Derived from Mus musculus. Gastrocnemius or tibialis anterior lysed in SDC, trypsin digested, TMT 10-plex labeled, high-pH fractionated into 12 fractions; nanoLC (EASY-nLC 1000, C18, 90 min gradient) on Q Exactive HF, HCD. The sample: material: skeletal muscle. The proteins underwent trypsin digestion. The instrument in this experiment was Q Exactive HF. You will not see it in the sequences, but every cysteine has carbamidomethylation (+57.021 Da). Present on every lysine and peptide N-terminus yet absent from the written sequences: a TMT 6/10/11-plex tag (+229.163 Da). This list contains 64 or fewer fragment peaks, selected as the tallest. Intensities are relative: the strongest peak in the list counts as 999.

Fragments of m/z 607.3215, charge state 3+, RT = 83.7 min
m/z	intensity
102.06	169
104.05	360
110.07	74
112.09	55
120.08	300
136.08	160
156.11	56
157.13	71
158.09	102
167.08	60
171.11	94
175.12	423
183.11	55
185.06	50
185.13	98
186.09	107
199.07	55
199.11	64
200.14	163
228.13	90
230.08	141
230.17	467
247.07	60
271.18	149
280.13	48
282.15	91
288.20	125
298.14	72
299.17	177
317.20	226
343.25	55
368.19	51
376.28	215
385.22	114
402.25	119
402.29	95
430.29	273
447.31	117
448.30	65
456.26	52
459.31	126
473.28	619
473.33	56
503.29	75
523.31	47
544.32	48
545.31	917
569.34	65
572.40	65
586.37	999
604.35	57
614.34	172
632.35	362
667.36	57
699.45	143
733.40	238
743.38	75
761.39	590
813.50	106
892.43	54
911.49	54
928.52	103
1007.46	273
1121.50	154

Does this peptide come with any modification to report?
Yes. Modification(s): deamidation on N3.

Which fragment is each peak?
y1 +R (175.12) | y2 +L (288.20) | y3 +N (402.25) | y4 +A (473.28) | y5 +L (586.37) | y6 +I (699.45) | y7 +N (813.50) | y8 +D (928.52) | b1 +S (317.20) | b2 +L (430.29) | b3 +N(+0.98) (545.31) | b4 +S (632.35) | b5 +E (761.39) | b6 +M (892.43) | b7 +D (1007.46) | b8 +N (1121.50) | y1-NH3 (158.09) | y2-NH3 (271.18) | y3-NH3 (385.22) | y4-NH3 (456.26) | y5-NH3 (569.34) | y8-NH3 (911.49) | b4-H2O (614.34) | b5-H2O (743.38) | a2 (402.29) | a4 (604.35) | a5 (733.40) | int(LA-CO) (157.13) | int(LA) (185.13) | int(AN) (186.09) | int(NI-CO) (200.14) | int(NI) (228.13) | int(DN) (230.08) | int(MD) (247.07) | int(LAN) (299.17) | immonium E (102.06) | immonium M (104.05) | immonium R-NH3 (112.09) | cleaved tag (230.17)

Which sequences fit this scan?
SLN(+0.98)SEMDNILANLR
P(correct): 0.99
Other contenders: none